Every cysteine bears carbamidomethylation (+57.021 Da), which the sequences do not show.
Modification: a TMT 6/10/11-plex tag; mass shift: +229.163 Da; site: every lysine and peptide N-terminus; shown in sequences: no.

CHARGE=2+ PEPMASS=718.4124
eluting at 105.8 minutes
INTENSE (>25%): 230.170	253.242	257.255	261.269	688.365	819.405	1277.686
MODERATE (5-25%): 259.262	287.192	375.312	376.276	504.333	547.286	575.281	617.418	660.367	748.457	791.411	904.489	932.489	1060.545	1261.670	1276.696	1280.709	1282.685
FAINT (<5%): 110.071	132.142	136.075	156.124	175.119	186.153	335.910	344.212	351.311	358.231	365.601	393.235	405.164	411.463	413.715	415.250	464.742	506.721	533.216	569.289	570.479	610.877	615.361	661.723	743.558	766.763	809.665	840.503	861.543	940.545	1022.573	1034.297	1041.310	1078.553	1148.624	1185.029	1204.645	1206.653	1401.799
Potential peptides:
#1 GGACLMIQK (confidence 0.99)
Elemental formula: C56[13C]8H112N14[15N]2O16S2
Explained intensity: 38%
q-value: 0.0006
Protein match: Poly [ADP-ribose] polymerase (MGAL_10B060864, A0A8B6H758)
Location: 448-456
Explained peaks: 376.276 -> y1 | 504.333 -> y2 | 617.418 -> y3 | 748.457 -> y4 | 861.543 -> y5 | 287.192 -> b1 | 344.212 -> b2 | 415.250 -> b3 | 575.281 -> b4 | 688.365 -> b5 | 819.405 -> b6 | 932.489 -> b7 | 1060.545 -> b8 | 547.286 -> a4 | 660.367 -> a5 | 791.411 -> a6 | 904.489 -> a7 | 405.164 -> int. CLM | 230.170 -> intact tag

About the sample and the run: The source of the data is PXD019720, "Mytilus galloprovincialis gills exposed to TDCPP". Sample: Mytilus galloprovincialis. The sample: run type: fraction series; material: gills; mixed conditions: control, solvent control (acetone) and TDCPP 10 µg/L at 7 and 28 days; extract: high pH reversed-phase peptide fraction; fraction: fraction 7. Digestion protease: trypsin. Analysis was carried out on LTQ Orbitrap Elite.